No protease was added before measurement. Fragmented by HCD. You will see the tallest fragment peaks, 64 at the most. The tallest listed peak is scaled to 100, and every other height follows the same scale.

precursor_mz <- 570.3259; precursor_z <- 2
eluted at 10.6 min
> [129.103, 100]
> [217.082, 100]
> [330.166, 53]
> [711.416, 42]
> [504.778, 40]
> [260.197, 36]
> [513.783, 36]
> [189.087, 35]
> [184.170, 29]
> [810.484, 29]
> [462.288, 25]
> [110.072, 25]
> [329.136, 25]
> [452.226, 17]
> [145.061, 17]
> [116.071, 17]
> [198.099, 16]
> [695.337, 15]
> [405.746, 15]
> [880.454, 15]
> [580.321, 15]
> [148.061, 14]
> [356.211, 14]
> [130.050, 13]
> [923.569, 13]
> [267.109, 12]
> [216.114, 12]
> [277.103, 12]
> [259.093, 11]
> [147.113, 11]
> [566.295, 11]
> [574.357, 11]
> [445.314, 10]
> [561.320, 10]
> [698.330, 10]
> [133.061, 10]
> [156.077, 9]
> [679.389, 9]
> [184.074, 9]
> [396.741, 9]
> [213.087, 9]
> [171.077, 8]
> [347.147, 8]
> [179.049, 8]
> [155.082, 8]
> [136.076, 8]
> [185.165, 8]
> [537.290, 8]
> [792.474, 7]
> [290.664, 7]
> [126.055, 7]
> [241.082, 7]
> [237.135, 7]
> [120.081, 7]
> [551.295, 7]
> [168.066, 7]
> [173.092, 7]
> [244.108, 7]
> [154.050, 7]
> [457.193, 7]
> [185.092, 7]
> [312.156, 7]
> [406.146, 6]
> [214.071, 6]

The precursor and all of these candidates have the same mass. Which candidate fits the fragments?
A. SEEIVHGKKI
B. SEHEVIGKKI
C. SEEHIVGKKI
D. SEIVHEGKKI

D, namely SEIVHEGKKI.

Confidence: confident
Matched peaks:
260.197: y2+
445.314: y4+
574.357: y5+
711.416: y6+
356.211: y6++
810.484: y7+
405.746: y7++
923.569: y8+
462.288: y8++
217.082: b2+
330.166: b3+
566.295: b5+
695.337: b6+
880.454: b8+
504.778: b9++
792.474: y7-H2O+
396.741: y7-H2O++
312.156: b3-H2O+
189.087: a2+
561.320: precursor-H2O++
237.135: int VH
267.109: int HE
452.226: int HEGK
110.072: H immonium